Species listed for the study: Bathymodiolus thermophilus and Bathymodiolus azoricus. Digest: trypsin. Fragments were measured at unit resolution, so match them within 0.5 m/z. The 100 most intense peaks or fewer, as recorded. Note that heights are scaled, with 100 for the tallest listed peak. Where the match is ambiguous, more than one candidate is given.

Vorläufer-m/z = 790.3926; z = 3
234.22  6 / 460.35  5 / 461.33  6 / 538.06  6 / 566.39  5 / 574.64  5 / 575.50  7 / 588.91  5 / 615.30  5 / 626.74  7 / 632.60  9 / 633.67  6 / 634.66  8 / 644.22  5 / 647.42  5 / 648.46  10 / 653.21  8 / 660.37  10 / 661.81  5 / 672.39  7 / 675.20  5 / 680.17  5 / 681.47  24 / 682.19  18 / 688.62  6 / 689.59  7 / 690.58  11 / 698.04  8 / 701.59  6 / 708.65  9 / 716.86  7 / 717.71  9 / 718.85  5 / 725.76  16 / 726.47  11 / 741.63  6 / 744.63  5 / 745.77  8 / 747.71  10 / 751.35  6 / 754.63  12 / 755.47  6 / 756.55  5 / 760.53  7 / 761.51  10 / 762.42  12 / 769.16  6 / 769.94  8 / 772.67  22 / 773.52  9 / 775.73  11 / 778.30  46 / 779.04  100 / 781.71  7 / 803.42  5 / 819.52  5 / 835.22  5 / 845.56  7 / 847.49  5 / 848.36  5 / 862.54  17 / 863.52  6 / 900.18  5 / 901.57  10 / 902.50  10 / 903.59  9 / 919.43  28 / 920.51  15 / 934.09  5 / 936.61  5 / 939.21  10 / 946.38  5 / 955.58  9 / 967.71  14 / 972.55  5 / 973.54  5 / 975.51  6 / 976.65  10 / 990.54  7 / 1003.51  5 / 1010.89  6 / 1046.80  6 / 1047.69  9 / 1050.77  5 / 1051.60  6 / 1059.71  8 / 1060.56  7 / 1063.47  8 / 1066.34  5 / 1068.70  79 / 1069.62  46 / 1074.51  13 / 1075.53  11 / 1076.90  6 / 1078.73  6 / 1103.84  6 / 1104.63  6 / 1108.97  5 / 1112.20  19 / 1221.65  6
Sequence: VNGFELSDIVFTGAGTNDANISK (prob. 0.99)
Mods: none
Elemental formula: C103H161N27O37
Theoretical neutral mass: 2368.1547 Da
Precursor mass error: +0.5 ppm
Explained intensity: 34%
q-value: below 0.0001
Ion assignments: y(2) = 234.22, y(4) = 461.33, y(6) = 647.42, y(13)^2 = 648.46, b(6) = 660.37, b(13)-H2O^2 = 681.47, b(13)^2 = 690.58, y(14)^2 = 698.04, y(15)^2 or b(15)^2 = 754.63, y(7) = 761.51, y(8) or b(8) = 862.54, y(9)-H2O = 901.57, y(9)-NH3 = 902.50, y(9) or b(18)^2 = 919.43, y(19)-H2O^2 = 967.71, y(10)-H2O = 972.55, b(9) = 975.51, y(19)^2 = 976.65, y(10) = 990.54, y(11) = 1047.69, b(21)-H2O^2 = 1059.71, b(21)^2 = 1068.70, b(10) = 1074.51, b(10) isotope = 1075.53, y(21)^2 = 1078.73, b(22)^2 = 1112.20, b(11) = 1221.65